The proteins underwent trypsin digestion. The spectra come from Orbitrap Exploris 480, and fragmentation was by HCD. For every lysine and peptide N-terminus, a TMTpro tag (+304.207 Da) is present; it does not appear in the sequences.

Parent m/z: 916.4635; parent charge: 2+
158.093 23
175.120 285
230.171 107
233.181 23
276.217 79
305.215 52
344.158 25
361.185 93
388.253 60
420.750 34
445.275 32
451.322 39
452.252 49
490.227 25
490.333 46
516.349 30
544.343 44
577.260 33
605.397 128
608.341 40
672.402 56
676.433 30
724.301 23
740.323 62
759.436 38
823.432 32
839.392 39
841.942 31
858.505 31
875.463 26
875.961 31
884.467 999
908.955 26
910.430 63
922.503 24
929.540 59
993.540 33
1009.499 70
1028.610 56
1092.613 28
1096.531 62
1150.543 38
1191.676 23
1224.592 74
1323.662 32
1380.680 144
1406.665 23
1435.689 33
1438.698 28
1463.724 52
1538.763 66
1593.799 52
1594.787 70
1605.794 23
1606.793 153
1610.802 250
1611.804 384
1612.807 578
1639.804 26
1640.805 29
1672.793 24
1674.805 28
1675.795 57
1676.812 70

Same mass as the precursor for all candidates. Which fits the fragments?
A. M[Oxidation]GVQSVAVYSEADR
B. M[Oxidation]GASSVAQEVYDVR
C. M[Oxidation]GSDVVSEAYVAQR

Pick A, M[Oxidation]GVQSVAVYSEADR. Per candidate, the matched b and y ions number 18 for A, 4 for B and 4 for C.

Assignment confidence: very high
Annotated peaks: 158.093 is y1-NH3 | 175.120 is y1 | 305.215 is tag ion | 344.158 is y3-NH3 | 361.185 is y3 | 445.275 is b2-CH4SO | 452.252 is b1 | 490.227 is y4 | 544.343 is b3-CH4SO | 577.260 is y5 | 608.341 is b3 | 672.402 is b4-CH4SO | 740.323 is y6 | 759.436 is b5-CH4SO | 823.432 is b5 | 839.392 is y7 | 858.505 is b6-CH4SO | 884.467 is precursor-CH4SO 2+ | 910.430 is y8 | 922.503 is b6 | 929.540 is b7-CH4SO | 993.540 is b7 | 1009.499 is y9 | 1028.610 is b8-CH4SO | 1092.613 is b8 | 1096.531 is y10 | 1191.676 is b9-CH4SO | 1224.592 is y11 | 1323.662 is y12 | 1380.680 is y13 | 1639.804 is b13-H2O | 1640.805 is b13-H2O isotope